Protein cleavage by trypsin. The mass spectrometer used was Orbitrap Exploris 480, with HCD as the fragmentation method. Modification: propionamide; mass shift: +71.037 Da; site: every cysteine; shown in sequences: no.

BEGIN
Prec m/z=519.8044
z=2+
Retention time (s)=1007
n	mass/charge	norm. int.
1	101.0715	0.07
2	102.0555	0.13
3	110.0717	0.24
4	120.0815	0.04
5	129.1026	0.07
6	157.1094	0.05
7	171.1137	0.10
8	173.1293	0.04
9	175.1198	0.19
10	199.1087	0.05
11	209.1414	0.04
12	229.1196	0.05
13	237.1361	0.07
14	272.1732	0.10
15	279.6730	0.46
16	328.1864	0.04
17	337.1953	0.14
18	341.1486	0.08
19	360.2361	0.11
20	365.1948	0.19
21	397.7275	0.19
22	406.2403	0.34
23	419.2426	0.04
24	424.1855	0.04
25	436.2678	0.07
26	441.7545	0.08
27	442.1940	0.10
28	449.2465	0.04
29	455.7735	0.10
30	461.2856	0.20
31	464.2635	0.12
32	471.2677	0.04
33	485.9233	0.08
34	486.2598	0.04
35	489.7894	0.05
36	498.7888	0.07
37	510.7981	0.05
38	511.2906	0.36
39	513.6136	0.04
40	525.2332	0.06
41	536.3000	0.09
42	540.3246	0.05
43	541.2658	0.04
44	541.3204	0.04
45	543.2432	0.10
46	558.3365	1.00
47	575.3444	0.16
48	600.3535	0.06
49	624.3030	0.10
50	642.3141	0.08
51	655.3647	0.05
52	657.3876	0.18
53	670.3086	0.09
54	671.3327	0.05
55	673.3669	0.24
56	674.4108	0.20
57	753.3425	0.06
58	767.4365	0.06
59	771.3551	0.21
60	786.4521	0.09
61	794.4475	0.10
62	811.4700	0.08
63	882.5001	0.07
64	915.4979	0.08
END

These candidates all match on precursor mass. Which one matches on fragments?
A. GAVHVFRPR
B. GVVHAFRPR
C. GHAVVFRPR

It's A: GAVHVFRPR. b and y ions with a match: 10 for A, 7 for B and 7 for C.

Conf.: 99%
Interpreted peaks:
101.0715,a2
110.0717,immonium H
120.0815,immonium F
157.1094,y1-H2O
175.1198,y1
272.1732,y2
365.1948,b4
397.7275,y6-NH3++
406.2403,y6++
436.2678,a5
455.7735,y7++
464.2635,b5
510.7981,precursor-H2O++
511.2906,precursor-NH3++
575.3444,y4
657.3876,y5-NH3
674.4108,y5
767.4365,b7
794.4475,y6-NH3
811.4700,y6